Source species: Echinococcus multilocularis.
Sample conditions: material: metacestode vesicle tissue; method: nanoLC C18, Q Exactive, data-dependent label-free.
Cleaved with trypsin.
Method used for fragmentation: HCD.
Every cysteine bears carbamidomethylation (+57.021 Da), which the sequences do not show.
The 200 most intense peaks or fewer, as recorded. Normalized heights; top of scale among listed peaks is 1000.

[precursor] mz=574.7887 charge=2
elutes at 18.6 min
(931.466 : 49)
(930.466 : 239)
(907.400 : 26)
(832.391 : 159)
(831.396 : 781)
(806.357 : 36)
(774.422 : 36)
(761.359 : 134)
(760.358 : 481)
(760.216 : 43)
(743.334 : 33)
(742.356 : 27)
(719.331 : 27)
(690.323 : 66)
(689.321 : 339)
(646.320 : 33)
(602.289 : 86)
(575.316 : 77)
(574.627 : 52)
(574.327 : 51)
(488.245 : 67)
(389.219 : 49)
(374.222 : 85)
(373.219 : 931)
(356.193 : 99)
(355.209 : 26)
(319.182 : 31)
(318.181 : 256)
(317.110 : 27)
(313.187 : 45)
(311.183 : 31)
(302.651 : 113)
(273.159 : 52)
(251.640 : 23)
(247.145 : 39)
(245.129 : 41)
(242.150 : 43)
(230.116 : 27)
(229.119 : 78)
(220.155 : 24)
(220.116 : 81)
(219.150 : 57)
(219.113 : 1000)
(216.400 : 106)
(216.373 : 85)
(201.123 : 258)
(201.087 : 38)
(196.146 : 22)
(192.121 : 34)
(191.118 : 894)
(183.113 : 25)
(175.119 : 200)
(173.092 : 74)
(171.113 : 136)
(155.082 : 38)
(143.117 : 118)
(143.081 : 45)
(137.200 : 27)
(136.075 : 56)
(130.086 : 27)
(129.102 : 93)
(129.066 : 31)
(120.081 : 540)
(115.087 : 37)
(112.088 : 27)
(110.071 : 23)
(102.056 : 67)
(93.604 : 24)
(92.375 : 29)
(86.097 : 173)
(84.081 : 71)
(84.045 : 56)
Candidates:
1. AFVAASNDPTR (0.99)
Modified residues: none | Molecular formula: C49H77N15O17 | Intensity explained: 75% | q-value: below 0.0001 | Protein match: glutamate synthase (NADH) (A0A068Y3C2) | Position in protein: 2090-2100 | Protein's organism: Echinococcus multilocularis | Neutral mass: 1147.563 Da
Marked peaks: b2 at 219.113, y3 at 373.219, a2 at 191.118, y8 at 831.396, imm(F) at 120.081, y7 at 760.358, y6 at 689.321, b3 at 318.181, y9 at 930.466, y1 at 175.119, internal VA at 171.113, y7 M+1 at 761.359, internal VA-CO at 143.117, y3-NH3 at 356.193, y5 at 602.289, y3 M+1 at 374.222, b2 M+1 at 220.116, y4 at 488.245, y6 M+1 at 690.323, internal FV-CO at 219.150, b4 at 389.219, y9 M+1 at 931.466, internal AA at 143.081, internal VAA at 242.150, internal FV at 247.145, internal AA-CO at 115.087, a2 M+1 at 192.121, y7-NH3 at 743.334, b3 M+1 at 319.182, internal SND at 317.110, imm(R-NH3) at 112.088, y3-H2O at 355.209